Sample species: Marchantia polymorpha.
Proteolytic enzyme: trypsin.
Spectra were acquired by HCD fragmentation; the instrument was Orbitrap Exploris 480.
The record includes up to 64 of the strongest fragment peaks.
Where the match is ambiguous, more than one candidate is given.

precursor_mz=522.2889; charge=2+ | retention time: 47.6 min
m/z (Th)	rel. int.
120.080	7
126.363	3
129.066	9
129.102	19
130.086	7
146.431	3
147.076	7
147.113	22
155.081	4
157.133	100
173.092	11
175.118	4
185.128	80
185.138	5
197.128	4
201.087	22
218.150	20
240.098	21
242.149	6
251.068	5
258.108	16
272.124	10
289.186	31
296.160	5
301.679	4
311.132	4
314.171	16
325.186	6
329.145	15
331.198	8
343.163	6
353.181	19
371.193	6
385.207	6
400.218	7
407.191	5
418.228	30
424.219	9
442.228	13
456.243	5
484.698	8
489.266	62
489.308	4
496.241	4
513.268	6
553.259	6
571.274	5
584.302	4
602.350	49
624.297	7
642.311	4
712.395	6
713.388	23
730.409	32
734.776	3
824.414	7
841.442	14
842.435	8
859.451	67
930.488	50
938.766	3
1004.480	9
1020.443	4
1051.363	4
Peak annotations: {"y1-H2O": 129.10, "y1-NH3": 130.09, "y1": 147.11, "a2": 157.13, "internal AE-CO": 173.09, "b2": 185.13, "internal AE": 201.09, "y2": 218.15, "internal EQ-H2O": 240.10, "internal QL": 242.15, "internal EQ": 258.11, "internal AEA": 272.12, "y3": 289.19, "b3-H2O": 296.16, "y6^2": 301.68, "internal AEQ-H2O": 311.13, "b3": 314.17, "internal AEQ": 329.15, "internal AEAA": 343.16, "internal EQL-H2O": 353.18, "internal EQL": 371.19, "internal LAEA": 385.21, "y4-H2O": 400.22, "y4": 418.23, "b4-H2O": 424.22, "b4": 442.23, "y5": 489.27, "y6": 602.35, "y7-H2O": 712.40, "y7-NH3": 713.39, "y7": 730.41, "y8-H2O": 841.44, "y8": 859.45, "y9": 930.49}
Hits:
1) LAEQLAEAAK	secure, 99%
Modifications: none
Elemental formula: C45H78N12O16
Calculated mass: 1042.5659 Da
Matched intensity: 83%
Bonds covered: 9 of 9
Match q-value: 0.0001
Taxon: Marchantia polymorpha
Neutral mass: 1042.563 Da
Order not shown by the fragments: none